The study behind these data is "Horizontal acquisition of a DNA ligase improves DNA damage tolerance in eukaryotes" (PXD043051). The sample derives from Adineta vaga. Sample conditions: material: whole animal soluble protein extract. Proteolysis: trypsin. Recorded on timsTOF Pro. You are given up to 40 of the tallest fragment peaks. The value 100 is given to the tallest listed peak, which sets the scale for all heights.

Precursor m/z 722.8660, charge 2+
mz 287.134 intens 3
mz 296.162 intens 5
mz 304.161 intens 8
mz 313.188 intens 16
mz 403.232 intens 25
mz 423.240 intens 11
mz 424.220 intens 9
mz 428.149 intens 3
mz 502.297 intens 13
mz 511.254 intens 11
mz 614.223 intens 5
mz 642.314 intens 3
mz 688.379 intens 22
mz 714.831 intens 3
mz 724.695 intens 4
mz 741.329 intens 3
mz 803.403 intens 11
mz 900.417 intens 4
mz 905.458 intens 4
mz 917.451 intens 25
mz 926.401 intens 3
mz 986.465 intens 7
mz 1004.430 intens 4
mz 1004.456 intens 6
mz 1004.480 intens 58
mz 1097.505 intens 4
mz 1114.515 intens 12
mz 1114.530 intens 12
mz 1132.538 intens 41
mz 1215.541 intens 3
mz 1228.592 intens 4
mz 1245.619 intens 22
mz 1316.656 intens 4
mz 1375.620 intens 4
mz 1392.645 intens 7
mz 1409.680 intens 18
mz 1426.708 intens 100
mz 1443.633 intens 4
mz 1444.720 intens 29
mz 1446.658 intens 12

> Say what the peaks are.
y2 304.16
y3 403.23
y4 502.30
y5 688.38
y6 803.40
y7 917.45
y8 1004.48
y9 1132.54
y10 1245.62
y11 1316.66
b3 313.19
b6 642.31
y2-NH3 287.13
y7-NH3 900.42
y8-H2O 986.47
y9-H2O 1114.53
y10-NH3 1228.59
b3-NH3 296.16
b4-H2O 423.24
b4-NH3 424.22
b5-NH3 511.25
b8-NH3 926.40
parent 1444.72

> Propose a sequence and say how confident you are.
  QALQSNDWVVER	near certain

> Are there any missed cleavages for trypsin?
None present.

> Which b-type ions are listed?
b3 and b6.